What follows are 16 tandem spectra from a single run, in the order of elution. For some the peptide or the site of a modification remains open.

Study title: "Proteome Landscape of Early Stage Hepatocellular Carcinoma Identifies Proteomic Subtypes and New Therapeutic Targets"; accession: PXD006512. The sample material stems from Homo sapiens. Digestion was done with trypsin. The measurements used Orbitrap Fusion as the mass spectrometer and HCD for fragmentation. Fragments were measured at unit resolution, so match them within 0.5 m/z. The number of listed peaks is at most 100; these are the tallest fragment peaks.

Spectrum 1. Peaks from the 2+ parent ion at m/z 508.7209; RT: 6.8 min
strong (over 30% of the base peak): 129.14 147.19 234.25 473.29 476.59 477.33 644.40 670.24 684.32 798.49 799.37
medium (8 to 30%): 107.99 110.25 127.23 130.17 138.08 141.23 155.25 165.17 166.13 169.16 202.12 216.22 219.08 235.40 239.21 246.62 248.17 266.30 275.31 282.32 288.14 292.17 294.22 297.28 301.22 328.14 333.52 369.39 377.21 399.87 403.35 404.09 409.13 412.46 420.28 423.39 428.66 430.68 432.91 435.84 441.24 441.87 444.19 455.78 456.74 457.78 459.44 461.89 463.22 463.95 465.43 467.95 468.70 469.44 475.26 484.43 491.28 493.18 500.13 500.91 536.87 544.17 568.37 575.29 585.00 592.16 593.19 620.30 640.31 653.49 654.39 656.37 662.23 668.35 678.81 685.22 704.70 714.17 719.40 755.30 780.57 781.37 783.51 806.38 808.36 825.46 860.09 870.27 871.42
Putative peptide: AM[+15.9949]QDAEVSK, carrying a sodium ion in place of a proton (+21.982 Da) at an undetermined site
Confidence: 0.90
Protein's organism: Homo sapiens
Neutral mass: 1015.427 Da
Ion assignments: {"y7": 798.49, "y6": 670.24, "y1": 147.19, "y2": 234.25, "y7 isotope": 799.37, "y1-H2O": 129.14, "y8++": 473.29, "b6": 684.32, "y4": 484.43, "b2": 219.08, "y2-H2O": 216.22, "b6 isotope": 685.22}

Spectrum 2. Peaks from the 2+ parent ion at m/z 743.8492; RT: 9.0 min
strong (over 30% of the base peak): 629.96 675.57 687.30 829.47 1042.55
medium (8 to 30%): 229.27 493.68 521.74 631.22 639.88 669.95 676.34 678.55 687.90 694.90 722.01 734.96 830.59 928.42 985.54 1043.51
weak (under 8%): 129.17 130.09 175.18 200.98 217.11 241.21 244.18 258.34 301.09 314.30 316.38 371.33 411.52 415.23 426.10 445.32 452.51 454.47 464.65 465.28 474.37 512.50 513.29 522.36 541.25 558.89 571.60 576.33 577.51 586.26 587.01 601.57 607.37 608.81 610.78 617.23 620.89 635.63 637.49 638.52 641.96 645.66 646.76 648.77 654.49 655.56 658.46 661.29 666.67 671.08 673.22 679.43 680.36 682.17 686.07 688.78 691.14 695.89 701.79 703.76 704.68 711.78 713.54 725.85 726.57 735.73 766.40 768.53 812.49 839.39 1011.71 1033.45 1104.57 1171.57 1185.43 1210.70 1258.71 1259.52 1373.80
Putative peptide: IDSEGGVSANH[+57.0215]TSR
Confidence: 0.70
Neutral mass: 1485.684 Da
Ion assignments: {"y12++": 629.96, "y10": 1042.55, "y7": 829.47, "y13++": 687.30, "precursor-H2O++": 734.96, "y7 isotope": 830.59, "y10++": 521.74, "y13-H2O++": 678.55, "y10 isotope": 1043.51, "b2": 229.27, "y8": 928.42, "y9": 985.54, "y9++": 493.68, "y12": 1258.71, "y7-NH3": 812.49, "y11": 1171.57, "y12 isotope": 1259.52, "y1": 175.18, "b6-H2O": 541.25, "b4": 445.32, "b7": 658.46, "y2-H2O": 244.18, "a5": 474.37}

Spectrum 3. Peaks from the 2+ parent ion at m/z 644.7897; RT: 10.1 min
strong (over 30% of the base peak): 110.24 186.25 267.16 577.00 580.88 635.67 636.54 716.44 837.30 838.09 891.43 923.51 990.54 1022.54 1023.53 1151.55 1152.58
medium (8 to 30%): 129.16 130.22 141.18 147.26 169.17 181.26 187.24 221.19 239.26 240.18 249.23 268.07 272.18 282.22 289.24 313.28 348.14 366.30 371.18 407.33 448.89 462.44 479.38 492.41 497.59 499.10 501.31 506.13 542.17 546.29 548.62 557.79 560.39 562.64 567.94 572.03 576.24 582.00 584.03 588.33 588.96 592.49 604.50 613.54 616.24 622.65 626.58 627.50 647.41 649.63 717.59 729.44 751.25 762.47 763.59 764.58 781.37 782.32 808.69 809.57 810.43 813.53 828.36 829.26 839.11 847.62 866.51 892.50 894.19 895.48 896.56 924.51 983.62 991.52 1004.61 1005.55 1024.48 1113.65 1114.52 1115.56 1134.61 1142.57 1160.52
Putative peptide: HEVGHIDNSMK with a sodium ion in place of a proton (+21.982 Da); the site is not settled
Confidence: 0.90
Protein's organism: Homo sapiens
Neutral mass: 1287.565 Da
Ion assignments: {"y9": 1022.54, "b2": 267.16, "y10": 1151.55, "y9 isotope": 1023.53, "y8": 923.51, "precursor-H2O++": 635.67, "y10 isotope": 1152.58, "a2": 239.26, "y1": 147.26, "y1-H2O": 129.16, "b3-H2O or y3-NH3": 348.14, "b7": 810.43, "b2-H2O": 249.23, "b3": 366.30, "y7": 866.51, "y6": 729.44, "b10": 1142.57, "y5": 616.24, "b5": 560.39, "y4": 479.38}

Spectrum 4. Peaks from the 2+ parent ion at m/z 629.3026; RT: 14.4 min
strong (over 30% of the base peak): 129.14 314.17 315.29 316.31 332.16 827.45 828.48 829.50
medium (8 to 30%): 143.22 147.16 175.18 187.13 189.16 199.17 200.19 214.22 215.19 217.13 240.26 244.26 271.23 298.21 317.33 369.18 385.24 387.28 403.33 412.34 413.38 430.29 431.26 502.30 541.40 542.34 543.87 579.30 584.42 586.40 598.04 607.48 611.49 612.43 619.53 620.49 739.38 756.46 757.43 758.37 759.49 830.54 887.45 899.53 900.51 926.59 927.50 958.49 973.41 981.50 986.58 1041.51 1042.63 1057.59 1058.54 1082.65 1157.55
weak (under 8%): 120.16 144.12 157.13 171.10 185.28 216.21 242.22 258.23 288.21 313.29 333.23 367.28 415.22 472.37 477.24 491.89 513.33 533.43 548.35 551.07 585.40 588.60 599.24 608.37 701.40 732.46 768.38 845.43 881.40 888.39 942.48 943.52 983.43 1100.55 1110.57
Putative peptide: N[+0.9840]TDVAQSPEAPK
Confidence: 0.95
Mass error: +1.7 ppm
Intensity explained: 41%
Bond coverage: 8 of 11
Protein's organism: Homo sapiens
Neutral mass: 1256.591 Da
Residues whose order the peaks leave open: N1-T2, Q6-S7, P8-E9
Ion assignments: {"y8": 827.45, "b3": 332.16, "y3": 315.29, "b3-H2O": 314.17, "y8 isotope": 828.48, "y1-H2O": 129.14, "precursor-H2O++": 620.49, "y2": 244.26, "y5": 541.40, "y7": 756.46, "y10": 1041.51, "b2-H2O": 199.17, "y9": 926.59, "y1": 147.16, "y7-NH3": 739.38, "a2": 189.16, "b2": 217.13, "y7 isotope": 757.43, "a4": 403.33, "y10 isotope": 1042.63, "y5 isotope": 542.34, "y3-NH3": 298.21, "b5": 502.30, "y9 isotope": 927.50, "b4": 431.26, "b9": 943.52}

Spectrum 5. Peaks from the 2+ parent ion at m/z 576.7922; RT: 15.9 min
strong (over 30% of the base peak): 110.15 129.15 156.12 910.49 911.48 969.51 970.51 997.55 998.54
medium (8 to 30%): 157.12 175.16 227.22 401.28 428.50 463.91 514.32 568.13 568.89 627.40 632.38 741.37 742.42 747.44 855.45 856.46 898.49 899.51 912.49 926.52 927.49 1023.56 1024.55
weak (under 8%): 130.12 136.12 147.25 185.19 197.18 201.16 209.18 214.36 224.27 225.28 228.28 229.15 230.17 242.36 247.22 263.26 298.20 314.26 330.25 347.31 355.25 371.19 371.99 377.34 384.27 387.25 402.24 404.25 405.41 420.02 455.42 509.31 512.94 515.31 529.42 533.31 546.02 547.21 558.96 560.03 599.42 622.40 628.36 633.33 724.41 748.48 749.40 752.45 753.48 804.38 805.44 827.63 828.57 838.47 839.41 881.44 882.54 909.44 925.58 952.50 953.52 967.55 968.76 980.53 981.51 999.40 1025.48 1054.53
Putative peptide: REDLLNNAAH
Confidence: 0.99
Mass error: +1.3 ppm
Intensity explained: 48%
Bond coverage: 7 of 9
Protein's organism: Homo sapiens
Neutral mass: 1151.570 Da
Residues whose order the peaks leave open: R1-D3
Ion assignments: {"y1": 156.12, "b9": 997.55, "a1": 129.15, "imm(H)": 110.15, "precursor-H2O++": 568.13, "b8": 926.52, "b7": 855.45, "a8": 898.49, "y2": 227.22, "b6": 741.37, "b8 isotope": 927.49, "b7 isotope": 856.46, "b5": 627.40, "b7++": 428.50, "b3": 401.28, "b6 isotope": 742.42, "b4": 514.32, "b8++": 463.91, "b9-NH3": 980.53, "b5 isotope": 628.36, "b8-NH3": 909.44, "b9-NH3 isotope": 981.51, "y2-H2O": 209.18, "b7-NH3": 838.47, "y3": 298.20, "b6-NH3": 724.41, "b4 isotope": 515.31, "y7": 752.45, "a5": 599.42, "b3-NH3": 384.27, "b3 isotope": 402.24}

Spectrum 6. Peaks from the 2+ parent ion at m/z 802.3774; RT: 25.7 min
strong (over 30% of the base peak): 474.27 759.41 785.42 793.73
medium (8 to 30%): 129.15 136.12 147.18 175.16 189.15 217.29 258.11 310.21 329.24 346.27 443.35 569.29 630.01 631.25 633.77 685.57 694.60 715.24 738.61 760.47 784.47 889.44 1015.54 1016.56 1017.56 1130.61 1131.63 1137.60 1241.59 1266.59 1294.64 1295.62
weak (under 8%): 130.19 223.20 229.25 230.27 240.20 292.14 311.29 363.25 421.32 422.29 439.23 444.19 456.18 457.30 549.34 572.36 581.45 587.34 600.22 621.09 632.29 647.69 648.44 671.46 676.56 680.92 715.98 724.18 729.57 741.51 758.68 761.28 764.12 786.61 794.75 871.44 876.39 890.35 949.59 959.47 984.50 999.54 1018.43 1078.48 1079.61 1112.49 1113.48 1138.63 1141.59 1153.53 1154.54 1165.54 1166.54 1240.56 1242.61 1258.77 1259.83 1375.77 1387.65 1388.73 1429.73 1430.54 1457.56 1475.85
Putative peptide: SEEQLKEEGIEYK with a sodium ion in place of a proton (+21.982 Da) (unlocalised)
Confidence: 0.90
Protein's organism: Homo sapiens
Neutral mass: 1602.740 Da
Ion assignments: {"b4": 474.27, "precursor-H2O++": 793.73, "b11": 1294.64, "y8": 1017.56, "y11++": 694.60, "y6": 738.61, "y2": 310.21, "y9": 1130.61, "y11-H2O++": 685.57, "y7": 889.44, "imm(Y)": 136.12, "b2": 217.29, "y1": 147.18, "y1-H2O": 129.15, "b5-H2O": 569.29, "y9 isotope": 1131.63, "b11 isotope": 1295.62, "b3": 346.27, "a2": 189.15, "a10": 1137.60, "y10++": 630.01, "y10-NH3": 1241.59, "b10": 1165.54, "b4-NH3": 457.30, "b12": 1457.56, "y8 isotope": 1018.43, "y11": 1387.65, "y3": 439.23, "y7 isotope": 890.35, "b10 isotope": 1166.54, "a12": 1429.73, "y2-H2O": 292.14, "y10": 1258.77, "y3-H2O": 421.32, "y11 isotope": 1388.73, "b4-H2O": 456.18, "y8-H2O": 999.54, "y10-NH3 isotope": 1242.61, "b5": 587.34, "y7-H2O": 871.44}

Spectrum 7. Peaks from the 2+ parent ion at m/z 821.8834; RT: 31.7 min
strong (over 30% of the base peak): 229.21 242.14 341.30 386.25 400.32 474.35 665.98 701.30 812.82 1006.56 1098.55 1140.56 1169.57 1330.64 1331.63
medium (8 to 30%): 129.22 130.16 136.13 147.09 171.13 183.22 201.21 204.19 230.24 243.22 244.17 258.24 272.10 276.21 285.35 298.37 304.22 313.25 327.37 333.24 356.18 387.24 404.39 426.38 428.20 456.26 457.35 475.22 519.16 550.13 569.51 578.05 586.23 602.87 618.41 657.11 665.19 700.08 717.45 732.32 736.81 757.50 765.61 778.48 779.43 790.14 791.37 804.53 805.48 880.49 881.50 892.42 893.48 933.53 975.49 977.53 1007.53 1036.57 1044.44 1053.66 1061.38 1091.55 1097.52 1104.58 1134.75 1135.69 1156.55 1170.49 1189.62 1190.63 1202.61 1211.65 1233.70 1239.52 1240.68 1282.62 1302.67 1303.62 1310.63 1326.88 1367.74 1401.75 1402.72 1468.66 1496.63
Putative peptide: LGAAPEEESAYVAGEK and a sodium ion in place of a proton (+21.982 Da), position not fixed by the fragments
Confidence: 0.90
Protein's organism: Homo sapiens
Neutral mass: 1641.752 Da
Ion assignments: {"y12": 1330.64, "b3": 242.14, "y12++": 665.98, "y12 isotope": 1331.63, "precursor-H2O++": 812.82, "y13++": 701.30, "y4-H2O": 386.25, "b11": 1140.56, "y1": 147.09, "b13": 1310.63, "b2": 171.13, "y3": 333.24, "y15++": 765.61, "y13": 1401.75, "b4": 313.25, "y9": 975.49, "b14": 1367.74, "b12": 1239.52, "y10": 1104.58, "y13 isotope": 1402.72, "b10": 977.53, "y11": 1233.70, "y2": 276.21, "imm(Y)": 136.13, "b15": 1496.63}

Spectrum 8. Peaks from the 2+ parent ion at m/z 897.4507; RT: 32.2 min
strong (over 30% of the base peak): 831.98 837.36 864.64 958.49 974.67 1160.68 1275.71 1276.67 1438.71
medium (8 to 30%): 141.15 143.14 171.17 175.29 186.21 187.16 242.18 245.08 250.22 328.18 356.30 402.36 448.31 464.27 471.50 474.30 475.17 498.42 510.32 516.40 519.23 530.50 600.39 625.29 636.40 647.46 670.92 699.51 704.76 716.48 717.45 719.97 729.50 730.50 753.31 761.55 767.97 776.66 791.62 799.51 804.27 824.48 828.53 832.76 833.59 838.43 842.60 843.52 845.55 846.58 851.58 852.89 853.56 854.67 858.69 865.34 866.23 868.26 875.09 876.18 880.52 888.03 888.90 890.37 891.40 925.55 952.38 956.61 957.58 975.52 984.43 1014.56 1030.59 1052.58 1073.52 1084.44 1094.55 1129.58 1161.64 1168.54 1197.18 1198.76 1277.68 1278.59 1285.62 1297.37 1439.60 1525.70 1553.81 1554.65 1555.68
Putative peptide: AVANYDSVEEGEKVVK[+57.0215]
Confidence: 0.45
Runners-up: AVANYDSVEEGEK[+57.0215]VVK (confidence 0.25)
Same sequence; the site is what is uncertain.
Neutral mass: 1792.887 Da
Ion assignments (first sequence): {"y11": 1275.71, "y8": 974.67, "y10": 1160.68, "y12": 1438.71, "y11 isotope": 1276.67, "y8 isotope": 975.52, "y9": 1073.52, "y7": 845.55, "y1-H2O": 186.21, "b2": 171.17, "y6": 716.48, "a2": 143.14, "y10 isotope": 1161.64, "y12++": 719.97, "y7-NH3": 828.53, "y4": 530.50, "b3": 242.18, "y12 isotope": 1439.60, "b4": 356.30, "b5": 519.23, "a4": 328.18, "y6 isotope": 717.45, "y3": 402.36, "y7 isotope": 846.58}

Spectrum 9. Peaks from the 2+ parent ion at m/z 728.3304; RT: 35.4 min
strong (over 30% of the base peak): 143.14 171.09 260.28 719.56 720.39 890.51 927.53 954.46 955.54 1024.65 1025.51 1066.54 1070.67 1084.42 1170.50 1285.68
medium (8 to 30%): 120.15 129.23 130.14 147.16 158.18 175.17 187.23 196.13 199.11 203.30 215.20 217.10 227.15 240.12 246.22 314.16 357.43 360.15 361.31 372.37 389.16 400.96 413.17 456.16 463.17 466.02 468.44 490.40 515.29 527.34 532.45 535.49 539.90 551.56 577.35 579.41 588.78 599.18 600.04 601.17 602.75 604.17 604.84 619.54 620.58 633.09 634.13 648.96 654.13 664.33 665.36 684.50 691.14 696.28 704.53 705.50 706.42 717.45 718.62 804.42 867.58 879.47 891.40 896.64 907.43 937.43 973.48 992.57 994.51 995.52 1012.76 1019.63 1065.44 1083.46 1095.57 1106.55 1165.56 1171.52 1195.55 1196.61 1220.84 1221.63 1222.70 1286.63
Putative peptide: GLN[+0.9840]SESM[+15.9949]TEETLK
Confidence: 0.95
Mass error: +1.1 ppm
Intensity explained: 27%
Bond coverage: 9 of 12
Protein's organism: Homo sapiens
Neutral mass: 1454.646 Da
Residues whose order the peaks leave open: G1-L2, S6-M7, T8-E9
Ion assignments: {"a2": 143.14, "y8": 954.46, "y6": 720.39, "y8 isotope": 955.54, "precursor-H2O++": 719.56, "y11": 1285.68, "y10": 1170.50, "y2": 260.28, "b2": 171.09, "y1": 147.16, "y10 isotope": 1171.52, "y9": 1083.46, "y11 isotope": 1286.63, "y4": 490.40, "y3": 361.31, "y8-NH3": 937.43}

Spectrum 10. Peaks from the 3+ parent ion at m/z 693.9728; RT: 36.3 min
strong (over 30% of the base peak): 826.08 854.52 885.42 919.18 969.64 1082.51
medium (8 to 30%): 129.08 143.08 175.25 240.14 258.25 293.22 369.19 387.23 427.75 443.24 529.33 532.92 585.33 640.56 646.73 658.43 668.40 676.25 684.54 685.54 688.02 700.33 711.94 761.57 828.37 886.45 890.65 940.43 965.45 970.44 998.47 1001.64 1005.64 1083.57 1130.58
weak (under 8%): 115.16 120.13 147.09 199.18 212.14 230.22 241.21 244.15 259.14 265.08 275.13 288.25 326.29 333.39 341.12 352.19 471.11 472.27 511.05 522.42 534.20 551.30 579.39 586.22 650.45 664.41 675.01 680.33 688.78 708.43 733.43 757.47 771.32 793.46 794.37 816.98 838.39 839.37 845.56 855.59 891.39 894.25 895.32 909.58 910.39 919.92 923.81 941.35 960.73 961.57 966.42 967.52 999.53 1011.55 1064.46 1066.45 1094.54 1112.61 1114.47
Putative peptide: AATGEEVSAEDLGGADLHC[+57.0215]R and a sodium ion in place of a proton (+21.982 Da), position not fixed by the fragments
Confidence: 0.90
Protein's organism: Homo sapiens
Neutral mass: 2078.897 Da
Ion assignments: {"y17++": 919.18, "y18++": 969.64, "y8": 885.42, "b11": 1082.51, "y15++": 826.08, "y13++": 711.94, "y14++": 761.57, "y16++": 890.65, "y4": 585.33, "b11 isotope": 1083.57, "y9": 998.47, "y8 isotope": 886.45, "y5": 700.33, "y7": 828.37, "y4++": 293.22, "b7": 658.43, "b11-H2O++": 532.92, "y8++": 443.24, "y1": 175.25, "y12++": 668.40, "precursor-H2O+++": 688.02, "b2": 143.08, "a2": 115.16, "b3": 244.15, "y3": 472.27, "y4 isotope": 586.22, "y9 isotope": 999.53, "y6": 771.32, "b11-H2O": 1064.46}

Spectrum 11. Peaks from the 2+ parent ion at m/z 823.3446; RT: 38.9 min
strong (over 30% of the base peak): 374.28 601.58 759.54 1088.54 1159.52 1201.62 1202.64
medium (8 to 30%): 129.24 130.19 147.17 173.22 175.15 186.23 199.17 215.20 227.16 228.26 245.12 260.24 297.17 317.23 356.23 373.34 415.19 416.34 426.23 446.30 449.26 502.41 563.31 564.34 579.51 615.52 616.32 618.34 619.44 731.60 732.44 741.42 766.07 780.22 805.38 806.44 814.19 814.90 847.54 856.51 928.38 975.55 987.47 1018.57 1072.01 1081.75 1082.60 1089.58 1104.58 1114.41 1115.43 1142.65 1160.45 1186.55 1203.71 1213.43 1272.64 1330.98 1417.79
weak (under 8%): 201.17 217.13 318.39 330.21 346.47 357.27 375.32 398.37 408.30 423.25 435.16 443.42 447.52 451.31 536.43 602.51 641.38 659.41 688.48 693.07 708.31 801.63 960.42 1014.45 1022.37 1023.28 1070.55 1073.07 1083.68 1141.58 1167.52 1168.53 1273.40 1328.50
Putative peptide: EDEIATMEC[+57.0215]INNGK, carrying a sodium ion in place of a proton (+21.982 Da) at an undetermined site
Confidence: 0.90
Protein's organism: Homo sapiens
Neutral mass: 1644.675 Da
Ion assignments: {"y10": 1159.52, "b3": 374.28, "y9": 1088.54, "y10 isotope": 1160.45, "y1": 147.17, "y8": 987.47, "y9 isotope": 1089.58, "y1-H2O": 129.24, "b2-H2O": 227.16, "b2": 245.12, "b3-H2O": 356.23, "y7": 856.51, "y2-H2O": 186.23, "y11": 1272.64, "a10": 1186.55, "y10-H2O": 1141.58, "a2": 217.13, "b3 isotope": 375.32, "b11": 1328.50, "y6-NH3": 688.48, "b6-H2O": 641.38, "b6": 659.41, "y9-H2O": 1070.55}

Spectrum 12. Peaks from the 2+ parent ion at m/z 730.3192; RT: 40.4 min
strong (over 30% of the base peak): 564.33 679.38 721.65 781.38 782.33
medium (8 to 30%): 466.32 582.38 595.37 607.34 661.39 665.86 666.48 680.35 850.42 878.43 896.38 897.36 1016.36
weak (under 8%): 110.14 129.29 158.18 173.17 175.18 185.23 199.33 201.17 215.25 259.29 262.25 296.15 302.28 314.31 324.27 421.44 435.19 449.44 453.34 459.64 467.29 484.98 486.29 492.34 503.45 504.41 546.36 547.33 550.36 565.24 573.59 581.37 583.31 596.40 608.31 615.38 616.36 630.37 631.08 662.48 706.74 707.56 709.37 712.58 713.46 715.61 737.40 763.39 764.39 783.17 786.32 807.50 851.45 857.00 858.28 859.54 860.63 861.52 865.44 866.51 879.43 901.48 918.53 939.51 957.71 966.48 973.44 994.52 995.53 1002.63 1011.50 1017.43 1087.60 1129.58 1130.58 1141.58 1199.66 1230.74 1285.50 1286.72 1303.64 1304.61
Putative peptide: AWDAHVTAVC[+57.0215]SQD
Confidence: 0.90
Mass error: +2.8 ppm
Intensity explained: 47%
Bond coverage: 5 of 12
Protein's organism: Homo sapiens
Neutral mass: 1458.624 Da
Residues whose order the peaks leave open: A1-A4, V9-D13
Ion assignments: {"b7": 781.38, "precursor-H2O++": 721.65, "y6": 679.38, "b7 isotope": 782.33, "b6": 680.35, "y9": 1016.36, "y6-H2O": 661.39, "y5": 608.31, "y9 isotope": 1017.43, "b5": 581.37, "imm(H)": 110.14}

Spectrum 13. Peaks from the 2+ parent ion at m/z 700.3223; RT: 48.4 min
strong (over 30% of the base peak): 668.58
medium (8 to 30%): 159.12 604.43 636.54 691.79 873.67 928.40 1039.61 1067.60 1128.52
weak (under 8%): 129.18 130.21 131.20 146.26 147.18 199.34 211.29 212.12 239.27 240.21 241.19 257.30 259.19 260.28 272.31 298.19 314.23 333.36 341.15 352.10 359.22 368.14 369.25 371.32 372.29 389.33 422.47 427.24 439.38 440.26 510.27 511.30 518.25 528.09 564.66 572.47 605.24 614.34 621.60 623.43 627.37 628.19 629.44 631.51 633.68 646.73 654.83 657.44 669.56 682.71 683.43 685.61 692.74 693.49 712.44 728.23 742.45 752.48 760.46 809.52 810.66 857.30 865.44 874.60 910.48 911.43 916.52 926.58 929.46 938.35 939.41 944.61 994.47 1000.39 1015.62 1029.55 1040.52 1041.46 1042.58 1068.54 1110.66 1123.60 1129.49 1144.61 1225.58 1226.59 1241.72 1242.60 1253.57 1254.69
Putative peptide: SAISIAEDEEWK plus a sodium ion in place of a proton (+21.982 Da), site not determined
Confidence: 0.75
Runners-up: SAISLAEDEEWK with a sodium ion in place of a proton (+21.982 Da) (unlocalised) (confidence 0.15)
I/L variants: identical fragment masses.
Neutral mass: 1398.630 Da
Ion assignments (first sequence): {"y9": 1128.52, "b10": 1067.60, "y7": 928.40, "a10": 1039.61, "b8": 809.52, "y9 isotope": 1129.49, "b10 isotope": 1068.54, "y1": 147.18, "y7 isotope": 929.46, "y1-H2O": 129.18, "y2": 333.36, "b9": 938.35, "b11": 1253.57, "b3": 272.31, "y10": 1241.72, "b4": 359.22, "y6": 857.30, "b4-H2O": 341.15, "y5": 728.23, "b9 isotope": 939.41, "b8 isotope": 810.66}

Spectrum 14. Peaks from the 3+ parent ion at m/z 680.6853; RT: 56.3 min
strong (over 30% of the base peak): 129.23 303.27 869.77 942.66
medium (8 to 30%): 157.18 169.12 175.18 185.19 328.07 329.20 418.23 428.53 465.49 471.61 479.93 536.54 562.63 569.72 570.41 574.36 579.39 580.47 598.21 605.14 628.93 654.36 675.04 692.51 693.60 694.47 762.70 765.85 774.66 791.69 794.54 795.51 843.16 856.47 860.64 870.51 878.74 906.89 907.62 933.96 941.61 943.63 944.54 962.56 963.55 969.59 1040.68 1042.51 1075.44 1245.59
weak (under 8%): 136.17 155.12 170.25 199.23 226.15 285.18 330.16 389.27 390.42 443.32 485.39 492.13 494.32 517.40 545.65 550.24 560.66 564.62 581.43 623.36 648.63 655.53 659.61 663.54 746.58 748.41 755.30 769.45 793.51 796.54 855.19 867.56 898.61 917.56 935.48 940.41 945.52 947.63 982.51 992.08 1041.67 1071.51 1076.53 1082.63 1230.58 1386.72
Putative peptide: none found
Neutral mass: 2039.034 Da

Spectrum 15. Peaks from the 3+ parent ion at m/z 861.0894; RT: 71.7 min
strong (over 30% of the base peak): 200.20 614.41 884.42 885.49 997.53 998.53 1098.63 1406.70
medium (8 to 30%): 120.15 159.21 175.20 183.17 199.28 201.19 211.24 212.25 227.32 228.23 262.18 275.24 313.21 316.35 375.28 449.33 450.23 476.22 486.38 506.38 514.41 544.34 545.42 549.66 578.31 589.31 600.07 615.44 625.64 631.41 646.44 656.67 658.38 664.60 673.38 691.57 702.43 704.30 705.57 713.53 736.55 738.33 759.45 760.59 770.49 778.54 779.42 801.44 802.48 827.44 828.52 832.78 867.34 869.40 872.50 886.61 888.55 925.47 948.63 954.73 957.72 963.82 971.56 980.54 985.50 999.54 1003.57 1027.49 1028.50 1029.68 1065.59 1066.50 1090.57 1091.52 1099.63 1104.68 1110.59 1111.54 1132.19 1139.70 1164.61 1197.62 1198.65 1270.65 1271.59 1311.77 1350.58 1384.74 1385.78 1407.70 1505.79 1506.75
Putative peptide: LIN[+0.9840]YHQEQAVNC[+57.0215]LLGNVFYER
Confidence: 0.75
Runners-up: LINYHQ[+0.9840]EQAVNC[+57.0215]LLGNVFYER (confidence 0.10)
Same sequence; the site is what is uncertain.
Protein's organism: Homo sapiens
Neutral mass: 2580.246 Da
Ion assignments (first sequence): {"y7": 884.42, "y8": 997.53, "y7 isotope": 885.49, "y8 isotope": 998.53, "b9": 1098.63, "y4": 614.41, "b12++": 736.55, "imm(F)": 120.15, "b10": 1197.62, "y9": 1110.59, "a2": 199.28, "y6": 827.44, "y11": 1384.74, "b9 isotope": 1099.63, "y9 isotope": 1111.54, "y5": 713.53, "b19++": 1139.70, "b10 isotope": 1198.65, "y4 isotope": 615.44, "y1": 175.20, "b8": 1027.49, "b8++": 514.41, "b6": 770.49, "y8-NH3": 980.54, "y11 isotope": 1385.78, "b8 isotope": 1028.50, "y10": 1270.65}

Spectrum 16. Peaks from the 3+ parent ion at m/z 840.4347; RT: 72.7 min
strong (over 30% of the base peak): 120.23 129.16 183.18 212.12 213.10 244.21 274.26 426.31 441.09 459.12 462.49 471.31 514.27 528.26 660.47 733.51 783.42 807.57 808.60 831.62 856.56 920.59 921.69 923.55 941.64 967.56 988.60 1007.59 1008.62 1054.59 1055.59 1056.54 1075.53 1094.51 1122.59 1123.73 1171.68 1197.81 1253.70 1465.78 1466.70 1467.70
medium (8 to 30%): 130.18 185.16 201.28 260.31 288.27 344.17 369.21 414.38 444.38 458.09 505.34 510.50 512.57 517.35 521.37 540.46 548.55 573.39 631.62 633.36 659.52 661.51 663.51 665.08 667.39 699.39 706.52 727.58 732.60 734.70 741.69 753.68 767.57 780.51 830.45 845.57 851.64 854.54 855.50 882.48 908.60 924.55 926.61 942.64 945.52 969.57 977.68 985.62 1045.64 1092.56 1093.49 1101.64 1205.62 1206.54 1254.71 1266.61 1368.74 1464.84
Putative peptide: LC[+57.0215]NKPIQSLPN[+0.9840]MDSIFSEALLK
Confidence: 0.80
Runners-up: LC[+57.0215]N[+0.9840]KPIQSLPNMDSIFSEALLK (confidence 0.20)
Same sequence; the site is what is uncertain.
Protein's organism: Homo sapiens
Neutral mass: 2518.282 Da
Ion assignments (first sequence): {"y7": 807.57, "y13": 1465.78, "y13 isotope": 1466.70, "y13++": 733.51, "y9": 1007.59, "y10": 1122.59, "y6": 660.47, "b9": 1054.59, "y7 isotope": 808.60, "b8": 941.64, "y9 isotope": 1008.62, "y8": 920.59, "b8++": 471.31, "b8-H2O": 923.55, "b2": 274.26, "y1-H2O": 129.16, "imm(F)": 120.23, "y11": 1253.70, "y4-H2O": 426.31, "b8 isotope": 942.64, "y2": 260.31, "y6 isotope": 661.51, "y4": 444.38, "y12": 1368.74, "b7": 854.54, "b11": 1266.61, "y11 isotope": 1254.71, "b12++": 699.39, "y5": 573.39}